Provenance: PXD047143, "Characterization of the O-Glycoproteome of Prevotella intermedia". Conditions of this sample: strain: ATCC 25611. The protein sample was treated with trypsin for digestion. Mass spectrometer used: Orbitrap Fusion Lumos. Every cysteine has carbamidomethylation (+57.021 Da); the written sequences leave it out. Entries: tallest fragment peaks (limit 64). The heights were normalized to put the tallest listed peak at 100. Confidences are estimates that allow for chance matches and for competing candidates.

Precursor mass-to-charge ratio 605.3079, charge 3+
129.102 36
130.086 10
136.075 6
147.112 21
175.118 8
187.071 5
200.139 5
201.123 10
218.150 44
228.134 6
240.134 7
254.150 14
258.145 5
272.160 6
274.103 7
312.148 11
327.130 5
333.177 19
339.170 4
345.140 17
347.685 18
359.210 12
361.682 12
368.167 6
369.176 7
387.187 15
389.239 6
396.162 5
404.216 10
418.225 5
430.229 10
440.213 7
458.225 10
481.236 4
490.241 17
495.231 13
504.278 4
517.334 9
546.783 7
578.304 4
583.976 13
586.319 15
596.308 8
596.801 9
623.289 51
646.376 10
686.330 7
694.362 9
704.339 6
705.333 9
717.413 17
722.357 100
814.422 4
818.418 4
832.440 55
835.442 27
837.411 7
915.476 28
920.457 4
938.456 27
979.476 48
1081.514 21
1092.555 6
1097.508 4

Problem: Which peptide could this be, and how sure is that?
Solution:
  SGNHVQVIM[Oxidation]N[Deamidated]AEKLEK, 99%

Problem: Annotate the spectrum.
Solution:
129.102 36 y1-H2O+
130.086 10 y1-NH3+
136.075 6 ?
147.112 21 y1+
175.118 8 ?
187.071 5 internal-N[Deamidated]A
200.139 5 internal-VQ-CO
201.123 10 ?
218.150 44 ?
228.134 6 internal-VQ
240.134 7 ?
254.150 14 ?
258.145 5 y2-H2O+
272.160 6 ?
274.103 7 ?
312.148 11 b6++
327.130 5 ?
333.177 19 ?
339.170 4 ?
345.140 17 ?
347.685 18 ?
359.210 12 y6++
361.682 12 b7++
368.167 6 a4+
369.176 7 ?
387.187 15 ?
389.239 6 y3+
396.162 5 b4+
404.216 10 ?
418.225 5 b8++
430.229 10 ?
440.213 7 ?
458.225 10 ?
481.236 4 y8-H2O++
490.241 17 y8++
495.231 13 b5+
504.278 4 ?
517.334 9 y4+
546.783 7 y9++
578.304 4 ?
583.976 13 precursor-CH4SO+++
586.319 15 ?
596.308 8 ?
596.801 9 ?
623.289 51 b6+
646.376 10 y5+
686.330 7 ?
694.362 9 a7+
704.339 6 ?
705.333 9 b7-NH3+
717.413 17 y6+
722.357 100 b7+
814.422 4 y7-H2O+
818.418 4 b8-NH3+
832.440 55 y7+
835.442 27 b8+
837.411 7 ?
915.476 28 y8-CH4SO+
920.457 4 ?
938.456 27 ?
979.476 48 y8+
1081.514 21 ?
1092.555 6 y9+
1097.508 4 b10+

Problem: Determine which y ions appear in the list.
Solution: y1, y3, y4, y5, y6, y7, y8 and y9.